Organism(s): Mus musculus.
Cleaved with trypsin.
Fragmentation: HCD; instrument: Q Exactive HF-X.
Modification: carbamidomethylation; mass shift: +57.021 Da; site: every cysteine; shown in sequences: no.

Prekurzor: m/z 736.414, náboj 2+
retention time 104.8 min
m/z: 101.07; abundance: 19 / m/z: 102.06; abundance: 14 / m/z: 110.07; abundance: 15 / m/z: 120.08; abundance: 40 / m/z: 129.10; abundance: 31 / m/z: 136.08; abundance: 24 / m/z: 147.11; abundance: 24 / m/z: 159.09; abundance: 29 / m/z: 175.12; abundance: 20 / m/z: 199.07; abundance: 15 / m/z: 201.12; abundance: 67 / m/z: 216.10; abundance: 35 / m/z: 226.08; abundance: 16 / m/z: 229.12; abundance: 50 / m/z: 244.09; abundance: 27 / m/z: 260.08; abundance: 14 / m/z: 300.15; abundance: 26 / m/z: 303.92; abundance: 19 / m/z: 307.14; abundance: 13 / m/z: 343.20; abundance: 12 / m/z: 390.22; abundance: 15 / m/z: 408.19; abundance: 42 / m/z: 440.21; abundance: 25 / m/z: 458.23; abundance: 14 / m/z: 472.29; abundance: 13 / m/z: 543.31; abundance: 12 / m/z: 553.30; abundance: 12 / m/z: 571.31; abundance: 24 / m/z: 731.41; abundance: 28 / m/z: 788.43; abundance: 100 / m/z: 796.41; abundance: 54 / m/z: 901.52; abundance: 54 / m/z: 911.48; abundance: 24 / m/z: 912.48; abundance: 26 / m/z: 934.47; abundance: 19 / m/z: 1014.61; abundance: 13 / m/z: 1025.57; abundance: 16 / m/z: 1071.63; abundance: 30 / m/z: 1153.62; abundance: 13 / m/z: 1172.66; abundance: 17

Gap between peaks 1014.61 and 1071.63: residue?
The gap equals 57.02 and corresponds to glycine (G), which has a residue mass of 57.02.

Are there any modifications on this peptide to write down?
No modification to report.

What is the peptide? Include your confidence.
DIATGLIGPLITCK (0.99)

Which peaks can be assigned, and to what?
129.10 -> y1-H2O+; 147.11 -> y1+; 201.12 -> a2+; 229.12 -> b2+; 300.15 -> b3+; 307.14 -> y2+; 343.20 -> int(IATG); 408.19 -> y3+; 440.21 -> b5-H2O+; 458.23 -> b5+; 543.31 -> a6+; 553.30 -> b6-H2O+; 571.31 -> b6+; 731.41 -> y6+; 788.43 -> y7+; 901.52 -> y8+; 1014.61 -> y9+; 1071.63 -> y10+; 1172.66 -> y11+

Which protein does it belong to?
Hephaestin (Heph, Q9Z0Z4), residues 194 to 207.

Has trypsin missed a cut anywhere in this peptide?
Missed sites: 0.

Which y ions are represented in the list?
y1, y2, y3, y6, y7, y8, y9, y10 and y11.